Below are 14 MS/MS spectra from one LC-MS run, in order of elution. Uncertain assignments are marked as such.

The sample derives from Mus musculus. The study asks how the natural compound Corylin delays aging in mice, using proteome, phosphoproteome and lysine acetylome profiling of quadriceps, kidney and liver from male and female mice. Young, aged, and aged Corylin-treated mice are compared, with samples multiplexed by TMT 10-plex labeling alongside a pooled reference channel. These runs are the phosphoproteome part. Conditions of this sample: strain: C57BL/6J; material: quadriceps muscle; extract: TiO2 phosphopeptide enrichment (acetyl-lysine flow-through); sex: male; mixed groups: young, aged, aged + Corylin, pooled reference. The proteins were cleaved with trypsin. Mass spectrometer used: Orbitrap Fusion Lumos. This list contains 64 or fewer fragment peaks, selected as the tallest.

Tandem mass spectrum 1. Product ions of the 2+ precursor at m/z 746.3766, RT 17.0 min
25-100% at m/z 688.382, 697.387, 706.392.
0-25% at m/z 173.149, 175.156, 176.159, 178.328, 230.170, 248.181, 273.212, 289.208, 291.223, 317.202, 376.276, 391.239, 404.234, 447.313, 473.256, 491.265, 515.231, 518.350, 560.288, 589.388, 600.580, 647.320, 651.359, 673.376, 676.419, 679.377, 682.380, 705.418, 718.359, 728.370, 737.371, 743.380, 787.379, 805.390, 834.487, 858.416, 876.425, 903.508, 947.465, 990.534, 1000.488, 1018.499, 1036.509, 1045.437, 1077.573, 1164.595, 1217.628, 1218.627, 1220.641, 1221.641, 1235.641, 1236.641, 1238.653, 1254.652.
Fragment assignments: y1 (376.276) | y2 (447.313) | y3 (518.350) | y4 (589.388) | y5 (676.419) | y7 (834.487) | b1 (317.202) | b2 (404.234) | b3 (491.265) | b9 (1045.437) | y8-H3PO4 (903.508) | y9-H3PO4 (990.534) | y10-H3PO4 (1077.573) | b3-H2O (473.256) | b4-H3PO4 (560.288) | b5-H3PO4 (647.320) | b6-H3PO4 (718.359) | b7-H3PO4 (805.390) | b8-H3PO4 (876.425) | b9-H3PO4 (947.465) | b10-H3PO4 (1018.499) | a1 (289.208) | prec-H3PO4^2 (697.387) | prec-H2O^2 (737.371) | whole tag (230.170)
Assignment: [TMT6plex]-SSSS[Phospho]SASAAAK[TMT6plex] (0.90)
Formula: C52[13C]8H105N14[15N]2O25P
Precursor error: +0.2 ppm
Explained intensity: 55%
Peptide ends: one end was not made by the enzyme
Residues the ladder does not order: S5-A6

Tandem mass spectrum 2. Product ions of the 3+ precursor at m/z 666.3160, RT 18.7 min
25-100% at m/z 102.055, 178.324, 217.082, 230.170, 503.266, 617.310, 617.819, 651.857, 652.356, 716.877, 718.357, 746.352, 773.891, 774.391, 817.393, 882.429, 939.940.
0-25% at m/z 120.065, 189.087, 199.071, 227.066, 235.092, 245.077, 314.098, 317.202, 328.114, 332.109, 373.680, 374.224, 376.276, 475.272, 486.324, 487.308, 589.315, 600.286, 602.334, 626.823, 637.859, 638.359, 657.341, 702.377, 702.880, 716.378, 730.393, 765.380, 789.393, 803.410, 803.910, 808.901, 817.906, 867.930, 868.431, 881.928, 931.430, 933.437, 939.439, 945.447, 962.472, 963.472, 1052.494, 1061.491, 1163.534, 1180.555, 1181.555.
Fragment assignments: y1 (120.065) | y2 (235.092) | y7 (1052.494) | y8 (1180.555) | b1 (317.202) | b2 (374.224) | b3 (503.266) | b4 (617.310) | b5 (746.352) | b6 (817.393) | b7 (945.447) | b8^2 (651.857) | b9^2 (716.378) | b10^2 (773.891) | b12^2 (881.928) | b13^2 (939.439) | y1-H2O (102.055) | y2-H2O (217.082) | y8-NH3 (1163.534) | b4-NH3 (600.286) | b10-NH3^2 (765.380) | b11-NH3^2 (808.901) | a3 (475.272) | a4 (589.315) | a5 (718.357) | a6 (789.393) | internal ED-H2O (227.066) | internal ED (245.077) | internal EDS-H2O (314.098) | internal EDS (332.109) | internal QK[TMT6plex] (486.324) | internal K[TMT6plex]E (487.308) | internal K[TMT6plex]ED (602.334) | internal QK[TMT6plex]ED (730.393) | whole tag (230.170) | b8^2 13C (652.356) | b9^2 13C (716.877) | b10^2 13C (774.391) | b12^2 13C (882.429) | y8 13C (1181.555)
Assignment: [TMT6plex]-SGENEAQK[TMT6plex]EDSEDT (0.99)
Formula: C74[13C]8H131N19[15N]2O36
Precursor error: -0.6 ppm
Explained intensity: 75%
Peptide ends: one end was not made by the enzyme
Residues the ladder does not order: S11-E12

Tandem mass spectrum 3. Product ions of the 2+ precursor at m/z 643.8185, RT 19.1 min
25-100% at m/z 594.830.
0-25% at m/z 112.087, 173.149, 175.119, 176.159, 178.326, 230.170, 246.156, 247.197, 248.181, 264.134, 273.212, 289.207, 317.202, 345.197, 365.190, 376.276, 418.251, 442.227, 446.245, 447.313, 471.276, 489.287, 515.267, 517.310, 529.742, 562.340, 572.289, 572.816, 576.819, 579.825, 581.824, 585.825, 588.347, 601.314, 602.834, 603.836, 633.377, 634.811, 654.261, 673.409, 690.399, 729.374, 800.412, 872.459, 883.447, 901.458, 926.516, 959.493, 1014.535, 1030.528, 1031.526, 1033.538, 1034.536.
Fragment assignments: y1 (175.119) | y5 (517.310) | y6 (588.347) | b1 (317.202) | y10-H3PO4 (872.459) | b5-H3PO4 (601.314) | b7-H3PO4 (729.374) | b8-H3PO4 (800.412) | b9-H3PO4 (901.458) | b10-H3PO4 (1014.535) | a1 (289.207) | prec-H3PO4^2 (594.830) | prec-H2O^2 (634.811) | R-NH3 immonium (112.087) | whole tag (230.170)
Assignment: [TMT6plex]-SGTGS[Phospho]AGATIR (0.75); alternatively [TMT6plex]-SGT[Phospho]GSAGATIR (0.20)

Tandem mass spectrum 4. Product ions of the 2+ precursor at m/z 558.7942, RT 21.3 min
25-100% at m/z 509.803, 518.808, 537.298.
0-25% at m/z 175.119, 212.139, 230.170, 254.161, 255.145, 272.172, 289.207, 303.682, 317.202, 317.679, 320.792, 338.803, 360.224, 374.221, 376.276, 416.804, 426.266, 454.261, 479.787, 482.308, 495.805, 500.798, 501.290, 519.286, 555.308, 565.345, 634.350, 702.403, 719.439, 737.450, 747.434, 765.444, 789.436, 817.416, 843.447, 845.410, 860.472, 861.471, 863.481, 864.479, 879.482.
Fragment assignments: y1 (175.119) | y2 (272.172) | y4 (482.308) | b1 (317.202) | b2 (454.261) | b5 (845.410) | y2-H2O (254.161) | y2-NH3 (255.145) | y5-H3PO4 (565.345) | y6-H3PO4 (702.403) | b3-H3PO4 (537.298) | b4-H3PO4 (634.350) | b4-H3PO4^2 (317.679) | b5-H3PO4 (747.434) | b5-H3PO4^2 (374.221) | a1 (289.207) | a2 (426.266) | a5 (817.416) | prec-H3PO4^2 (509.803) | whole tag (230.170)
Assignment: [TMT6plex]-SHT[Phospho]PIPR (0.99)
Formula: C43[13C]4H79N13[15N]O15P
Precursor error: +4.2 ppm
Explained intensity: 71%
Residues the ladder does not order: P4-I5

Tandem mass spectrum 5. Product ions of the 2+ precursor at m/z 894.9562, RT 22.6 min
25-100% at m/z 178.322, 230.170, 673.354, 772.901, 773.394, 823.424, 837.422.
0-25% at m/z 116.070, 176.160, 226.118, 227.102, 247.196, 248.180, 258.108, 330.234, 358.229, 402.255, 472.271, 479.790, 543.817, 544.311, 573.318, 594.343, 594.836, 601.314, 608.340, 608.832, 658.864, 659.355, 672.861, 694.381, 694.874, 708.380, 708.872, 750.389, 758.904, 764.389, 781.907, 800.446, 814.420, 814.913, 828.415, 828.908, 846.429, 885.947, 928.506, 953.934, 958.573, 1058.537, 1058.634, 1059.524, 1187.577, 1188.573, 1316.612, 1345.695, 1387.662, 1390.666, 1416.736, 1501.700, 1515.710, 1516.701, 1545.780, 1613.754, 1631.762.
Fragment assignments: y1 (116.070) | b1 (358.229) | b2 (472.271) | b3 (601.314) | b4 (958.573) | b5^2 (544.311) | b6^2 (608.832) | b7 (1345.695) | b7^2 (673.354) | b8 (1416.736) | b8^2 (708.872) | b9 (1545.780) | b9^2 (773.394) | b10^2 (837.422) | y2-H2O (226.118) | y2-NH3 (227.102) | b9-H2O^2 (764.389) | b10-H2O^2 (828.415) | b10-NH3^2 (828.908) | a1 (330.234) | a3 (573.318) | prec-H2O^2 (885.947) | internal EQ (258.108) | whole tag (230.170)
Assignment: [TMT6plex]-QNEK[TMT6plex]Q[Deamidated]EEAEQP (0.95)
Formula: C69[13C]8H123N17[15N]2O29
Precursor error: +2.0 ppm
Explained intensity: 51%
Residues the ladder does not order: none

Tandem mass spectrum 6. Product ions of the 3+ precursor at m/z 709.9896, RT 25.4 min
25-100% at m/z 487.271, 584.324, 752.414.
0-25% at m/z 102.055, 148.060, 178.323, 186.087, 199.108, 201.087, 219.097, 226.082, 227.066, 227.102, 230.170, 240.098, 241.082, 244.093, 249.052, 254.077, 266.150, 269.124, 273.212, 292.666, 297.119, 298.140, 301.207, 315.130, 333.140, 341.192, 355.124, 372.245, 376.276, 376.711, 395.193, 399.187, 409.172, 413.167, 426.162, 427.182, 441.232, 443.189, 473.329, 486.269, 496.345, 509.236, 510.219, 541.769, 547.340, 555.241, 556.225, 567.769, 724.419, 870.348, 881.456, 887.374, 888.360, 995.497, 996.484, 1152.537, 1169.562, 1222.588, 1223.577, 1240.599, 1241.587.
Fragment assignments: y1 (148.060) | y2 (219.097) | y4 (333.140) | y9 (887.374) | b1 (301.207) | b2 (372.245) | b3 (487.271) | b4 (584.324) | b6 (752.414) | b7 (881.456) | b8 (995.497) | b10 (1169.562) | b11 (1240.599) | y2-H2O (201.087) | y4-H2O (315.130) | y5-H2O (443.189) | y9-NH3 (870.348) | b10-NH3 (1152.537) | b11-H2O (1222.588) | b11-NH3 (1223.577) | a1 (273.212) | a6 (724.419) | internal QG (186.087) | internal PE-CO (199.108) | internal EN-H2O (226.082) | internal PE (227.102) | internal EN (244.093) | internal PPA (266.150) | internal PAE (298.140) | internal PPAE (395.193) | internal PEAE (427.182) | internal PPAEN (509.236) | internal PEAEQ (555.241) | E immonium (102.055) | whole tag (230.170)
Assignment: [TMT6plex]-AADPPAENSSAPEAEQGGAE isolated at M+1 (0.40); alternatively [TMT6plex]-AADPPAENSSAPEAEQ[Deamidated]GGAE (0.25); alternatively something unlisted (0.35)

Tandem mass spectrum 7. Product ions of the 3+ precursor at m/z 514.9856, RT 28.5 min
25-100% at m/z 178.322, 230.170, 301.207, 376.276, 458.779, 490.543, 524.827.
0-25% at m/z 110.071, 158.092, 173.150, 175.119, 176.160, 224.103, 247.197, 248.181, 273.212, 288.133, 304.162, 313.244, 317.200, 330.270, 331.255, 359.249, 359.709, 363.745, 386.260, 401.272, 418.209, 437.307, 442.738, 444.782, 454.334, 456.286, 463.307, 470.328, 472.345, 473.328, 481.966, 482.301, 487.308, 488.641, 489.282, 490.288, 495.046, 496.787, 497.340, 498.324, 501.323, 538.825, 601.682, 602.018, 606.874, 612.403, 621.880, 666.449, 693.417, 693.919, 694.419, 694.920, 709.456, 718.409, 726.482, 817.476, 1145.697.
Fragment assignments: y1 (175.119) | y4 (726.482) | y4^2 (363.745) | y8^2 (524.827) | y9 (1145.697) | y10^2 (621.880) | b1 (301.207) | b6 (718.409) | b7 (817.476) | y1-NH3 (158.092) | y3-NH3 (612.403) | y4-NH3 (709.456) | a1 (273.212) | internal S[Dehydrated]PG (224.103) | internal PPS[Dehydrated]PG (418.209) | whole tag (230.170)
Assignment: [TMT6plex]-APPS[Dehydrated]PGVPPK[TMT6plex]R (0.85); alternatively something unlisted (0.15)
Formula: C66[13C]8H121N17[15N]2O16
Precursor error: -6.3 ppm
Explained intensity: 39%
Residues the ladder does not order: S4-G6, P8-K10

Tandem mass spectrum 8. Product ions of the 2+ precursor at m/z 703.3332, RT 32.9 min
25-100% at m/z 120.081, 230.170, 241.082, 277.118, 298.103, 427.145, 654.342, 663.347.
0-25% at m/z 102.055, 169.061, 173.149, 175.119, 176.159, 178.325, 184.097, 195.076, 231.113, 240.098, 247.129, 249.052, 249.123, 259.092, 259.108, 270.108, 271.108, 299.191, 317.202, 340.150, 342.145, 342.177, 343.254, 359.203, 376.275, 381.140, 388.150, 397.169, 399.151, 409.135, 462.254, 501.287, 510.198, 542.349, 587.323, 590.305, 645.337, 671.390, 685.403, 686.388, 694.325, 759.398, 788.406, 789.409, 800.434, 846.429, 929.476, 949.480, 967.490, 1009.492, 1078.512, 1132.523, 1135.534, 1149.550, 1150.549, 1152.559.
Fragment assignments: y1 (175.119) | y3 (359.203) | y7 (759.398) | y8 (846.429) | y9 (1009.492) | b1 (397.169) | y3-NH3 (342.177) | b2-H3PO4 (462.254) | b7-H3PO4 (949.480) | prec-H3PO4^2 (654.342) | prec-H2O^2 (694.325) | E immonium (102.055) | whole tag (230.170)
Assignment: [TMT6plex]-S[Phospho]YSALSEPSR (0.80); alternatively something unlisted (0.20)

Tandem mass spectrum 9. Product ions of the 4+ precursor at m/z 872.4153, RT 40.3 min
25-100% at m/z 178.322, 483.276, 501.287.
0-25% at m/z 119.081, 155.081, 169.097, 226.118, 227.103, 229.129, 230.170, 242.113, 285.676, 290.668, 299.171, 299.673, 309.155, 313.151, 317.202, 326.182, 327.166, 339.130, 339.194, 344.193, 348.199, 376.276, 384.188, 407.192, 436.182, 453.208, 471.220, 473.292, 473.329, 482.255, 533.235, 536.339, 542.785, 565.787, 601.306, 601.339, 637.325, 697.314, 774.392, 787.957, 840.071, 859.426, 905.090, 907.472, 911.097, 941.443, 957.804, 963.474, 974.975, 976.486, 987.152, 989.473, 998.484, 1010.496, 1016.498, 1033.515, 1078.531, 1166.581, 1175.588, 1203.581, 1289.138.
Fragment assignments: b1 (317.202) | b3 (501.287) | b7 (907.472) | y4-H2O (327.166) | b3-H2O (483.276) | b9-H2O (1033.515) | a3 (473.292) | internal PGA (226.118) | internal GSP (242.113) | internal GSPA (313.151) | internal PASGA (384.188) | internal PPPD (407.192) | whole tag (230.170)
Assignment: [TMT6plex]-SPSPPPDGSPAATPEIRVNHEPEPASGAS[Phospho]PGAT (0.30); alternatively [TMT6plex]-SPSPPPDGS[Phospho]PAATPEIRVNHEPEPASGASPGAT (0.20); alternatively something unlisted (0.50)

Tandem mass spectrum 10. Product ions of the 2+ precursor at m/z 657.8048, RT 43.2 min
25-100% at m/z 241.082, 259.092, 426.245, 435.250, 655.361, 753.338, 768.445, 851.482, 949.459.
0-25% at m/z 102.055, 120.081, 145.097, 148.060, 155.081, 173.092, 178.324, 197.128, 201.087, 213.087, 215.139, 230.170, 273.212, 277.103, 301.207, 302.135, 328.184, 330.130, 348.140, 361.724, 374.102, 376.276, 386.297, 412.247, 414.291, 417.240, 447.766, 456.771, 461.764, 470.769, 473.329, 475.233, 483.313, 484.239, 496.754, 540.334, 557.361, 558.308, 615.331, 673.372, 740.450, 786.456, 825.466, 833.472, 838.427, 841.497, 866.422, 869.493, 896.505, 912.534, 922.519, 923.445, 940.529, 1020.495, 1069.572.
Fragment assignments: y1 (148.060) | y2 (277.103) | y3 (348.140) | b1 (301.207) | b2 (414.291) | b5 (753.338) | b6 (866.422) | y2-H2O (259.092) | y3-H2O (330.130) | b3-H3PO4 (483.313) | b4-H3PO4 (540.334) | b5-H3PO4 (655.361) | b6-H3PO4 (768.445) | b7-H3PO4 (869.493) | b7-H2O (949.459) | b8-H3PO4 (940.529) | b8-H2O (1020.495) | b9-H3PO4 (1069.572) | a1 (273.212) | a2 (386.297) | a6 (838.427) | internal TA-CO (145.097) | internal TA-H2O (155.081) | internal TA (173.092) | internal LT-H2O (197.128) | internal AE (201.087) | internal LT (215.139) | internal TAE (302.135) | E immonium (102.055) | whole tag (230.170)
Assignment: [TMT6plex]-AIS[Phospho]GDLTAEE (0.99)
Formula: C49[13C]4H89N11[15N]O24P
Precursor error: -0.3 ppm
Explained intensity: 60%
Peptide ends: one end was not made by the enzyme
Residues the ladder does not order: S3-D5

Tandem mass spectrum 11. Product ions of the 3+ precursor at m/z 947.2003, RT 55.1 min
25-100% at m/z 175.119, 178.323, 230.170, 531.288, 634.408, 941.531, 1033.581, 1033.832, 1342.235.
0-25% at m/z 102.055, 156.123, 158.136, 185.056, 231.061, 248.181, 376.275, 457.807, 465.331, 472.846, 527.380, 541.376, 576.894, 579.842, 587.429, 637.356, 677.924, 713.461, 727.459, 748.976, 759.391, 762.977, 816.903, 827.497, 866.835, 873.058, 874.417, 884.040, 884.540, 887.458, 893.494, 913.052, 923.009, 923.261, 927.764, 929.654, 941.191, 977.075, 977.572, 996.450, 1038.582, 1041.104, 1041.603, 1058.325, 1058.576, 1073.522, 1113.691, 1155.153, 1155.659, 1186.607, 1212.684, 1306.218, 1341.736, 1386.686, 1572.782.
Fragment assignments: y1 (175.119) | y4 (531.288) | y7 (887.458) | y9 (1073.522) | y10 (1186.607) | y12 (1386.686) | y14 (1572.782) | b1 (587.429) | b2^2 (472.846) | b3^2 (541.376) | b4^2 (576.894) | b5^2 (634.408) | b6^2 (677.924) | b7^2 (727.459) | b8^2 (762.977) | b9^2 (827.497) | b10^2 (884.040) | b12^2 (977.075) | b13^2 (1041.104) | b15^2 (1155.153) | prec-H2O^3 (941.191) | prec-NH3^3 (941.531) | E immonium (102.055) | whole tag (230.170) | b10^2 13C (884.540) | b12^2 13C (977.572) | b15^2 13C (1155.659)
Assignment: [TMT6plex]-K[TMT6plex]K[TMT6plex]HADSVAELGEQIDNLQ[Deamidated]R (0.70); alternatively [TMT6plex]-K[TMT6plex]K[TMT6plex]HADSVAELGEQIDN[Deamidated]LQR (0.30)

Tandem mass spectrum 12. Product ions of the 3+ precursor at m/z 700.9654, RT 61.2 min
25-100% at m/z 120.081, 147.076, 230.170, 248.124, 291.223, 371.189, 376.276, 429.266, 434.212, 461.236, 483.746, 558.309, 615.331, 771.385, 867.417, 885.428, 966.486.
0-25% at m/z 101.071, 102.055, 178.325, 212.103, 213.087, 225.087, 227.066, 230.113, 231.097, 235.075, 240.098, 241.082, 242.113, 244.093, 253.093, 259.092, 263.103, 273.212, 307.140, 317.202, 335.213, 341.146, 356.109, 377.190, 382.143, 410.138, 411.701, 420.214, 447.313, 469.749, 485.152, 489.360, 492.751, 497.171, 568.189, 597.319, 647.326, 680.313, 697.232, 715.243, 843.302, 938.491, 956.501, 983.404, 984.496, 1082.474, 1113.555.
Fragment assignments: y1 (147.076) | y2 (248.124) | b3 (429.266) | b4 (558.309) | b5 (615.331) | b8 (983.404) | b9 (1082.474) | y2-H2O (230.113) | y2-NH3 (231.097) | b5-H2O (597.319) | b7-H3PO4 (771.385) | b8-H3PO4 (885.428) | b9-H3PO4 (984.496) | a1 (273.212) | internal FSM[Oxidation] (382.143) | internal M[Oxidation]FD (410.138) | internal SM[Oxidation]FD (497.171) | Q immonium (101.071) | E immonium (102.055) | F immonium (120.081) | whole tag (230.170)
Assignment: [TMT6plex]-AGAEGS[Phospho]SNVFSM[Oxidation]FDQTQ (0.65); alternatively [TMT6plex]-AGAEGSS[Phospho]NVFSM[Oxidation]FDQTQ (0.30)

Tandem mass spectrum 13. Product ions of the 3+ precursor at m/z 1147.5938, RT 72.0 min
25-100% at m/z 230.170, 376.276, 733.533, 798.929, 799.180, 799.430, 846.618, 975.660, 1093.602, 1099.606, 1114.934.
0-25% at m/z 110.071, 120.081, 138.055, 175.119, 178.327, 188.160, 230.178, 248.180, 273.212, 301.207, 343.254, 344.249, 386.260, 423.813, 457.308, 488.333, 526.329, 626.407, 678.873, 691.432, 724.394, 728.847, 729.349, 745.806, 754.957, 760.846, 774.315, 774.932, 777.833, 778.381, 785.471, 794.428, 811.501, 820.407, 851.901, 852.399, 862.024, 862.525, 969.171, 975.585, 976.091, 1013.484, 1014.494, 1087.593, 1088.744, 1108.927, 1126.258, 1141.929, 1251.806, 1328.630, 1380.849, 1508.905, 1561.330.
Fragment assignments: y1 (376.276) | y2 (733.533) | y3 (846.618) | y3^2 (423.813) | y4 (975.660) | y4^2 (488.333) | y5 (1088.744) | y6 (1251.806) | y6^2 (626.407) | y7 (1380.849) | y8 (1508.905) | y8^2 (754.957) | y9^2 (811.501) | y10^2 (862.024) | y13^2 (975.585) | b1 (301.207) | b2 (457.308) | b11^2 (745.806) | b12^2 (774.315) | b3-H3PO4 (526.329) | b13-H3PO4^2 (760.846) | a1 (273.212) | whole tag (230.170) | y10^2 13C (862.525) | y13^2 13C (976.091)
Assignment: [TMT6plex]-ARS[Phospho]M[Oxidation]DSSDLSDGAVTLQEYLELK[TMT6plex]K[TMT6plex] isolated at M+1 (0.50); alternatively [TMT6plex]-ARSM[Oxidation]DSS[Phospho]DLSDGAVTLQEYLELK[TMT6plex]K[TMT6plex] isolated at M+1 (0.25); alternatively [TMT6plex]-ARSM[Oxidation]DS[Phospho]SDLSDGAVTLQEYLELK[TMT6plex]K[TMT6plex] isolated at M+1 (0.20); alternatively [TMT6plex]-ARSM[Oxidation]DSSDLS[Phospho]DGAVTLQEYLELK[TMT6plex]K[TMT6plex] isolated at M+1 (0.10)

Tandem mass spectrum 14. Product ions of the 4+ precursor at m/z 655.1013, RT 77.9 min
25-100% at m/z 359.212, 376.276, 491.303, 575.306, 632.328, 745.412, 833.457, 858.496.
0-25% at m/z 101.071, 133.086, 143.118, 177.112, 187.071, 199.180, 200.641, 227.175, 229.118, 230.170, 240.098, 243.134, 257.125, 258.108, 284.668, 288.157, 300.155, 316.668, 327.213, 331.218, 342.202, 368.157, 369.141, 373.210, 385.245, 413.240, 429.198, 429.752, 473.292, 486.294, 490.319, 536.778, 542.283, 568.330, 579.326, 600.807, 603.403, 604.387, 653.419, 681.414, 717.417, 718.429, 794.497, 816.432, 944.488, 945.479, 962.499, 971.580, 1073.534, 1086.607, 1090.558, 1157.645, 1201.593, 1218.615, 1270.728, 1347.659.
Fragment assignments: y1 (376.276) | y2 (491.303) | y3 (604.387) | y4 (718.429) | y5 (833.457) | y6 (962.499) | y7 (1090.558) | y8 (1218.615) | y9 (1347.659) | b1 (331.218) | b3 (575.306) | b4 (632.328) | b5 (745.412) | b6 (858.496) | b7 (971.580) | b8 (1086.607) | b9 (1157.645) | b10 (1270.728) | y2-H2O (473.292) | y5-NH3 (816.432) | y6-H2O (944.488) | y6-NH3 (945.479) | y7-NH3 (1073.534) | y7-H2O^2 (536.778) | y8-NH3 (1201.593) | y8-H2O^2 (600.807) | b4-CH4SO (568.330) | b5-CH4SO (681.414) | b6-CH4SO (794.497) | a5 (717.417) | internal DA (187.071) | internal II-CO (199.180) | internal II (227.175) | internal LD (229.118) | internal EQ-H2O (240.098) | internal LE (243.134) | internal QQ (257.125) | internal EQ (258.108) | internal LDA (300.155) | internal ILD (342.202) | internal ILDA (413.240) | internal DALE (429.198) | Q immonium (101.071) | whole tag (230.170)
Assignment: [TMT6plex]-TPM[Oxidation]GIILDALEQQEDNIN[Deamidated]K[TMT6plex] (0.80); alternatively [TMT6plex]-TPM[Oxidation]GIILDALEQQEDN[Deamidated]INK[TMT6plex] (0.15)